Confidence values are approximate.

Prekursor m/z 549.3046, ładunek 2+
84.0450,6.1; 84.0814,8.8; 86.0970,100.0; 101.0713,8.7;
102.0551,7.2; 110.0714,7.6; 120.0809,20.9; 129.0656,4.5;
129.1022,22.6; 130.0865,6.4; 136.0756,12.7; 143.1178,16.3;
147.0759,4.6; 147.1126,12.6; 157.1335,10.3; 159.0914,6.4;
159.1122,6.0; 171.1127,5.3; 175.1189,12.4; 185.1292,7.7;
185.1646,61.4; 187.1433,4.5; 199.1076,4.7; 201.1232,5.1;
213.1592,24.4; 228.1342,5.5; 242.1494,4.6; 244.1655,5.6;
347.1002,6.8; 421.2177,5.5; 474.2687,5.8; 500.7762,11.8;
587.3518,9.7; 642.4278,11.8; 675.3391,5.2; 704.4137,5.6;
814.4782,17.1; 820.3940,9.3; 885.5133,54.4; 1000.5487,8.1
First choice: PPTIEQWVK [30%]
Precursor neutral mass: 1096.595 Da
Fragment matches: {"imm(E-H2O)": 84.0450, "imm(K-NH3)": 84.0814, "imm(L/I)": 86.0970, "imm(Q)": 101.0713, "imm(E)": 102.0551, "y1-H2O": 129.1022, "y1-NH3": 130.0865, "y1": 147.1126, "imm(W)": 159.0914, "y8(2+)": 500.7762, "y8": 1000.5487}

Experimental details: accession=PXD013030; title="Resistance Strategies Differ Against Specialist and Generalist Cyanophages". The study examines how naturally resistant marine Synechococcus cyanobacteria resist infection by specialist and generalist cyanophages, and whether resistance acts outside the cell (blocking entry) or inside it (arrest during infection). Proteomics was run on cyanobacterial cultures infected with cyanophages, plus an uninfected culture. Experimental condition: organism: Synechococcus; treatment: cyanophage infection. Digest: trypsin. Fragmentation: HCD; instrument: Q Exactive.